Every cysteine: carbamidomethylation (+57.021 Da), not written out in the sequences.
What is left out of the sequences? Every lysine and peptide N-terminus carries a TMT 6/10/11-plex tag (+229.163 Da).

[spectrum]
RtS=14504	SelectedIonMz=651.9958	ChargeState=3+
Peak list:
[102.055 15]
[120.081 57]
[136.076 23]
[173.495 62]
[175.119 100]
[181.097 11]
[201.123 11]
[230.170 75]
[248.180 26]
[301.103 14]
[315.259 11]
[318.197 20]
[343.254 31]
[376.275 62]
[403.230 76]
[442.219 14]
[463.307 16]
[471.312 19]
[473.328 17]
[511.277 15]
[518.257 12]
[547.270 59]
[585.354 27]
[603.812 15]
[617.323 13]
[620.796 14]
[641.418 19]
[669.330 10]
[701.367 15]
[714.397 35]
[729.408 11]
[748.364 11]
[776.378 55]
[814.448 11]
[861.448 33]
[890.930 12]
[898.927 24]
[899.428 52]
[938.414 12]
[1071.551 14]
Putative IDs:
1. LQNEIEDLMVDVER with a sodium ion in place of a proton (+21.982 Da) (unlocalised), 0.90
Annotation:
- imm. E, 102.055
- y1, 175.119
- cleaved tag, 230.170
- a1, 315.259
- b1, 343.254
- y3, 403.230
- b2, 471.312
- y4, 518.257
- b3, 585.354
- y5, 617.323
- y10++, 620.796
- b4, 714.397
- y6, 748.364
- y7, 861.448

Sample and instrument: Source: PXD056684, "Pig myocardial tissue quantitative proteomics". The biological material was derived from Sus scrofa domesticus. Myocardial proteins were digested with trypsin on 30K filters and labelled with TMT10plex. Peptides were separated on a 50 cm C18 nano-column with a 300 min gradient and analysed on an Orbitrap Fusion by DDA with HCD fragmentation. Conditions of this sample: strain: Large White; material: myocardial tissue. Enzyme used for proteolysis: trypsin. Mass spectrometer Orbitrap Fusion, fragmentation HCD.